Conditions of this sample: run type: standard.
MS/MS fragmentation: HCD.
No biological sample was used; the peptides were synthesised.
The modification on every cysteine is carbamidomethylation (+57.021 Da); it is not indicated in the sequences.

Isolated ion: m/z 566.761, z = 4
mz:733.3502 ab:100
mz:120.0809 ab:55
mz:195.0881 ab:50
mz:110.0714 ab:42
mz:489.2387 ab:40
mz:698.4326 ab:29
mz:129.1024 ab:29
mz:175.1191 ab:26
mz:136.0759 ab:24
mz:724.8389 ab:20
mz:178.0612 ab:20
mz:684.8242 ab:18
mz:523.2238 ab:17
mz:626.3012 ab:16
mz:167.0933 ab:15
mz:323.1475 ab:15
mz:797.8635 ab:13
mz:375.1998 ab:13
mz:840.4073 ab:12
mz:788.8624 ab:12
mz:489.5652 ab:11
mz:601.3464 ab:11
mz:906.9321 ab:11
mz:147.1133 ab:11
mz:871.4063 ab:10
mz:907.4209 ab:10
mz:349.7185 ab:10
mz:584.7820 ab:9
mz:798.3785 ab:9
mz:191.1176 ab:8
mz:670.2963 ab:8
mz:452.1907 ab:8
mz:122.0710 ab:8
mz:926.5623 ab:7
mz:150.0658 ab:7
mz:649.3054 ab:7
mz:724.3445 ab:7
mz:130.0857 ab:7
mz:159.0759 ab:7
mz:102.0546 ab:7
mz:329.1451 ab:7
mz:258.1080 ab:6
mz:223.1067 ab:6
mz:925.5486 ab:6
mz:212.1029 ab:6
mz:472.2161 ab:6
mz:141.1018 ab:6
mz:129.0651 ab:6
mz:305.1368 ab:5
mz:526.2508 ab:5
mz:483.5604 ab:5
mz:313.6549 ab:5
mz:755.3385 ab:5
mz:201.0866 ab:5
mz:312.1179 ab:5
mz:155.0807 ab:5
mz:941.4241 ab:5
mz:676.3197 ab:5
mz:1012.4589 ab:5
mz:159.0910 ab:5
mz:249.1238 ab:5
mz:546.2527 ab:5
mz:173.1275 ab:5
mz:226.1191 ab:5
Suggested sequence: GHQEAFEPAERAWEHNAER
Estimated confidence: confident
Modified residues: none
Calculated monoisotopic mass: 2263.0155 Da
Cleavages seen: 16 of 18
Fragment assignments: [(102.0546, "E immonium"), (110.0714, "H immonium"), (120.0809, "F immonium"), (159.0910, "W immonium"), (167.0933, "a2"), (175.1191, "y1"), (195.0881, "b2"), (201.0866, "internal EA"), (258.1080, "internal QE"), (305.1368, "b3-H2O"), (313.6549, "y5^2"), (323.1475, "b3"), (329.1451, "internal QEA"), (375.1998, "y3"), (452.1907, "b4"), (472.2161, "y4-NH3"), (489.2387, "y4"), (523.2238, "b5"), (584.7820, "y9^2"), (626.3012, "y5"), (649.3054, "y10^2"), (670.2963, "b6"), (676.3197, "y11-NH3^2"), (684.8242, "y11^2"), (724.3445, "y12-H2O^2"), (724.8389, "y12-NH3^2"), (733.3502, "y12^2"), (755.3385, "y6"), (788.8624, "y13-H2O^2"), (797.8635, "y13^2"), (871.4063, "y14^2"), (906.9321, "y15^2"), (941.4241, "y7"), (1012.4589, "y8")]